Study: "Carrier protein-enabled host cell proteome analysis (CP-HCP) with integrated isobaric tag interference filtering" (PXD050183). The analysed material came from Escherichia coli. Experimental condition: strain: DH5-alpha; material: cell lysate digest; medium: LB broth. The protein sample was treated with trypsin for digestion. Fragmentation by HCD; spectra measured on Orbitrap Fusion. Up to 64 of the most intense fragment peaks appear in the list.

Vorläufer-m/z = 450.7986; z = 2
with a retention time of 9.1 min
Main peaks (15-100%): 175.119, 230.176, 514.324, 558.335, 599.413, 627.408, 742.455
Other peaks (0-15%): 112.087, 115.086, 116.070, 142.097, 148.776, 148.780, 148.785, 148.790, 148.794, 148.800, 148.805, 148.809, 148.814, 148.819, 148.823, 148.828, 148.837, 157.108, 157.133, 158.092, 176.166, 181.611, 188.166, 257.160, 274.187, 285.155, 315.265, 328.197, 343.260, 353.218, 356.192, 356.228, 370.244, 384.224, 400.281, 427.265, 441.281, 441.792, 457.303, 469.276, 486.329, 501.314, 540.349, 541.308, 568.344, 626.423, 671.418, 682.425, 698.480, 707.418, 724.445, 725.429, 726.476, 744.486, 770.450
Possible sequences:
1. [+229.1629]-LGGGIVR | confident, 98%
Modified residues: a TMT 6/10/11-plex tag on the N-terminus; Chemical formula: C37[13C]4H74N11[15N]O10; Monoisotopic mass: 899.5755 Da; Intensity explained: 51%; Backbone bonds with an ion: 6 of 6; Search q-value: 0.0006; Taxon: Escherichia coli; Measured neutral mass: 899.583 Da; Peptide ends: one end was not made by the enzyme
Peak labels:
175.119,y1 +R
274.187,y2 +V
501.314,y5 +GGI
558.335,y6 +G
343.260,b1 +[+229.1629]-L
400.281,b2 +G
457.303,b3 +G
514.324,b4 +G
627.408,b5 +I
726.476,b6 +V
157.108,y1-H2O
158.092,y1-NH3
257.160,y2-NH3
370.244,y3-NH3
427.265,y4-NH3
541.308,y6-NH3
315.265,a1
486.329,a4
599.413,a5
698.480,a6
441.792,p-H2O^2
285.155,int. GGGI
112.087,Imm-R-NH3